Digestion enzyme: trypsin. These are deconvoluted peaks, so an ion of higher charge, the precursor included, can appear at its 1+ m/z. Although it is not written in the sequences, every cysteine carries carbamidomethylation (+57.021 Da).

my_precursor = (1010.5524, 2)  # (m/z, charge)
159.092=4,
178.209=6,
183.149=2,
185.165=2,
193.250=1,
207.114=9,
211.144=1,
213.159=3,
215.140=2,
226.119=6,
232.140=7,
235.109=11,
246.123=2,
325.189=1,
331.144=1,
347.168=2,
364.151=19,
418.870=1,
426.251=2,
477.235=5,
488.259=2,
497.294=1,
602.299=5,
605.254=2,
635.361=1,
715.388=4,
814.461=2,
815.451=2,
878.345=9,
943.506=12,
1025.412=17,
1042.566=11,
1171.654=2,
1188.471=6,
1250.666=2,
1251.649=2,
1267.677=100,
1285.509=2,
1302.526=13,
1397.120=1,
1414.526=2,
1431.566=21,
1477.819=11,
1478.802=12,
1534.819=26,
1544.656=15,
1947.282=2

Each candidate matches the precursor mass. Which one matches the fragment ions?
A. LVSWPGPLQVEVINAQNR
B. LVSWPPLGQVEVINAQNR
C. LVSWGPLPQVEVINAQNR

It's C: LVSWGPLPQVEVINAQNR.

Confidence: confident
Peak assignments: 159.092 Imm-W, 183.149 int(PL-CO), 185.165 a2, 211.144 int(PL), 213.159 b2, 226.119 int(PQ), 325.189 int(PQV), 488.259 y4, 602.299 y5, 715.388 y6, 814.461 y7, 943.506 y8, 1042.566 y9, 1250.666 y11-NH3, 1267.677 y11, 1477.819 y13, 1534.819 y14